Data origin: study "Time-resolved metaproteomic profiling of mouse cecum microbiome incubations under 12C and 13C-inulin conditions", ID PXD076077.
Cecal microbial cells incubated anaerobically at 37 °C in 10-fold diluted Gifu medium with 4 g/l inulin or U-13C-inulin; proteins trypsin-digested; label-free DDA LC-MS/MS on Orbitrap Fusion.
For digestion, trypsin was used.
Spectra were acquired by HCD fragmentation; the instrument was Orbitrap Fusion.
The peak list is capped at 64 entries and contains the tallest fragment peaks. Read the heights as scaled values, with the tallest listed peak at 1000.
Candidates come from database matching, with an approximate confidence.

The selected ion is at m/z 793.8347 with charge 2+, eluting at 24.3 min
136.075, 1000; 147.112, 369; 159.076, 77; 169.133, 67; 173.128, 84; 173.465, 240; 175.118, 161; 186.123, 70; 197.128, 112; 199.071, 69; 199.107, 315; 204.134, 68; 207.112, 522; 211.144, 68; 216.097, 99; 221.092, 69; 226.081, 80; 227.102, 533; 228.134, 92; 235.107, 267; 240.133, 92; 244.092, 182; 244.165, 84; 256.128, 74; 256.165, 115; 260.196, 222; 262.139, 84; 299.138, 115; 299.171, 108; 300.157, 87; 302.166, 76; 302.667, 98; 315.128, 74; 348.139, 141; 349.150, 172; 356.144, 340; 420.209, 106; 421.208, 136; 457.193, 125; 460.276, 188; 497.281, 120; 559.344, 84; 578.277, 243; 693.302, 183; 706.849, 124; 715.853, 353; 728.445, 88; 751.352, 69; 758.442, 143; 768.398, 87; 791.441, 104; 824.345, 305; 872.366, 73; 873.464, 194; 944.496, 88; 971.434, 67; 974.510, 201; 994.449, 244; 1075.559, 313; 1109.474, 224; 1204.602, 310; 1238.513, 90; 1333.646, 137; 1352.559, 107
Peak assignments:
* 136.075 = Imm-Y
* 147.112 = y1
* 207.112 = a2
* 235.107 = b2
* 262.139 = y2
* 315.128 = internal-ANE
* 349.150 = b3
* 420.209 = y4
* 578.277 = y6
* 693.302 = y7
* 824.345 = y8
* 994.449 = y10
* 1109.474 = y11
* 1238.513 = y12
* 1352.559 = y13
Ranking:
* YANEN[+0.9840]GLMDGTSADK	very high
Modified residues: deamidation on N5; Theoretical neutral mass: 1585.6566 Da; Intensity explained: 37%; Cleavages seen: 10 of 14